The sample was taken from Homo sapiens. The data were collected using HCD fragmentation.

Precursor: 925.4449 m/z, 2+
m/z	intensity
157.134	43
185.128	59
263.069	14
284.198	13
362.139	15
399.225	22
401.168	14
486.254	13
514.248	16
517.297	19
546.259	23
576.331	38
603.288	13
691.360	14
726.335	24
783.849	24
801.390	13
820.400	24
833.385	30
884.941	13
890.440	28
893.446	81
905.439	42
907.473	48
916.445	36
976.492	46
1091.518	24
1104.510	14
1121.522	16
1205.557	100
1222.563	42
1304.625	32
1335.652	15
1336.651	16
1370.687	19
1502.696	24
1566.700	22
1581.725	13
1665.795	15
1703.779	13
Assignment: ALVDM(ox)VNDGVEDLRC(cam)K - secure, 99%
Precursor error: +2.3 ppm
Matched intensity: 70%
Backbone bonds with an ion: 11 of 15
From protein: Glutathione S-transferase P (GSTP1, P09211)
Stretches of unproven order: A1-L2, G9-V10, L13-C15
Annotated peaks:
* 157.134 = a2
* 185.128 = b2
* 263.069 = DM(ox) internal
* 284.198 = b3
* 362.139 = VDM(ox) internal
* 399.225 = b4
* 401.168 = DGVE internal
* 546.259 = b5
* 576.331 = y4
* 603.288 = y10^2+
* 691.360 = y5
* 726.335 = y12^2+
* 783.849 = y13^2+
* 801.390 = y14-64^2+
* 820.400 = y6
* 833.385 = y14^2+
* 893.446 = p-64^2+
* 916.445 = p-18^2+
* 976.492 = y8
* 1091.518 = y9
* 1205.557 = y10
* 1304.625 = y11
* 1502.696 = y13-64
* 1566.700 = y13
* 1703.779 = b15